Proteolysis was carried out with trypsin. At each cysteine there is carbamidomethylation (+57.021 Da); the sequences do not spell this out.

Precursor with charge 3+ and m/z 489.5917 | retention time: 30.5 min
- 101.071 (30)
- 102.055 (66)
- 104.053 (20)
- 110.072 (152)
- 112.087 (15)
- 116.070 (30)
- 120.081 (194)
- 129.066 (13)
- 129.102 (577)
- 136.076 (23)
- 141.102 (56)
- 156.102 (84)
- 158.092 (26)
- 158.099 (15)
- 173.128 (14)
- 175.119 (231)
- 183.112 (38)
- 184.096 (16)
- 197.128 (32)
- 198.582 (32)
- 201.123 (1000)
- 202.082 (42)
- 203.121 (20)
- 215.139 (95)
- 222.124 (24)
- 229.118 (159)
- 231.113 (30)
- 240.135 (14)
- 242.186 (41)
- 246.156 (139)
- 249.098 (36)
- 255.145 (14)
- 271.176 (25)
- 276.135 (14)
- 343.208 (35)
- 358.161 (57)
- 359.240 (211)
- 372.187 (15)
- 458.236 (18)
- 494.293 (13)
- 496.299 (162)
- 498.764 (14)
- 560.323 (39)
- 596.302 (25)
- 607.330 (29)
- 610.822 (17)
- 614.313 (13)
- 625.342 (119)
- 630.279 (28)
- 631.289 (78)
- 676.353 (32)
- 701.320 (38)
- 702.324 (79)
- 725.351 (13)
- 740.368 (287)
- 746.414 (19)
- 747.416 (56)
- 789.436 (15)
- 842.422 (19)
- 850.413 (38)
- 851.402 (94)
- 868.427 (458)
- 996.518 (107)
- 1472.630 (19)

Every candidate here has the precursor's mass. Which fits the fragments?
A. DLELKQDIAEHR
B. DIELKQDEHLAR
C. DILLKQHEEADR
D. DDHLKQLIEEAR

Select B (DIELKQDEHLAR). Matched ions (b and y): 9 for A, 12 for B, 2 for C and 2 for D.

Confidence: confident, 99%
Explained peaks: Imm-Q (101.071); Imm-E (102.055); Imm-H (110.072); Imm-R-NH3 (112.087); y1-NH3 (158.092); y1 (175.119); a2 (201.123); b2 (229.118); internal LK (242.186); y2 (246.156); b3 (358.161); y3 (359.240); internal KQD (372.187); y4 (496.299); y8++ (498.764); y5-H2O (607.330); y10-H2O++ (610.822); y5 (625.342); y6 (740.368); b7 (842.422); y7-H2O (850.413); y7-NH3 (851.402); y7 (868.427); y8 (996.518)